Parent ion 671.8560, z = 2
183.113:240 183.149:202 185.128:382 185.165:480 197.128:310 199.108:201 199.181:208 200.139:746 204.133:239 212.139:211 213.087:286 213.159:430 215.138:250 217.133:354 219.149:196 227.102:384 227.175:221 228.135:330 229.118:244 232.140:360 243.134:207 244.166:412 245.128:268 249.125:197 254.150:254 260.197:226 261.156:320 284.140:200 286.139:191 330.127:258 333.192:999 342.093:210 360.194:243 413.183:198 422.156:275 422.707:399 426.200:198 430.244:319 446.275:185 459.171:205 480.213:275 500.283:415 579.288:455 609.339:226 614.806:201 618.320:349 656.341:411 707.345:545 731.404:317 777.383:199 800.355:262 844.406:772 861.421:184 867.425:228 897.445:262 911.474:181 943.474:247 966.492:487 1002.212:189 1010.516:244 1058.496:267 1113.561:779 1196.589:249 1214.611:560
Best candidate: KTFVEEYIWK
Probability correct: 0.99
Chemical formula: C66H95N13O17; Theoretical neutral mass: 1341.6969 Da; Mass error: +0.4 ppm; Cleavages seen: 8 of 9; Taxon: Chlorobaculum tepidum; Precursor neutral mass: 1341.697 Da; Order taken from the database: none
Annotated peaks: 212.139 (b2-H2O); 333.192 (y2); 360.194 (b3-NH3); 422.156 (internal EEY); 446.275 (y3); 609.339 (y4); 867.425 (y6); 966.492 (y7); 1010.516 (b8); 1113.561 (y8); 1196.589 (b9); 1214.611 (y9)

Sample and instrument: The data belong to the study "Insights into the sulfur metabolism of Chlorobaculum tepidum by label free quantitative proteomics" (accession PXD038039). Species sampled: Chlorobaculum tepidum TLS. The sample: material: whole cell lysate; time: 20 hours post incubation. The protein sample was treated with trypsin for digestion. Fragmented by HCD.